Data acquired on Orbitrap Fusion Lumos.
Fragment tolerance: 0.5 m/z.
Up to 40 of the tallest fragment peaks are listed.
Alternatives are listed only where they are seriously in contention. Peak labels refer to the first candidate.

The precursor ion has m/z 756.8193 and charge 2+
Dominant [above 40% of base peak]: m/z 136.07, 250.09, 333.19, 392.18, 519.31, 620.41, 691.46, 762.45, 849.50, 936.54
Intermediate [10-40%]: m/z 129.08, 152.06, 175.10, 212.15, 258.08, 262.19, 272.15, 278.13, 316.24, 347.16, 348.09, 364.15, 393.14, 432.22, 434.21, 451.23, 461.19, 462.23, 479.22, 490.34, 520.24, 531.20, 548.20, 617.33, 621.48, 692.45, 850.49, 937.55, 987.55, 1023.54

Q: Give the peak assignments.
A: y1 175.10, y2 262.19, y3 333.19, y4 432.22, y5 519.31, y6 620.41, y7 691.46, y8 762.45, y9 849.50, y10 936.54, y11 1023.54, b4 490.34, y3-NH3 316.24, b3-H3PO4 278.13, b4-H3PO4 392.18, b5-H3PO4 479.22, b4-H3PO4 13C 393.14, y5 13C 520.24, y6 13C 621.48, y7 13C 692.45, y9 13C 850.49, y10 13C 937.55

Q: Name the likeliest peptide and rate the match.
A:
1. [-17.0265]-QS[+79.9663]PNSSSAATSVASR [very high, 99%]

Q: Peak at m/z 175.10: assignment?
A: m/z 175.10 is assigned as y1, that is, the last residue (R), charge 1+.

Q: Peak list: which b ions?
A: b4.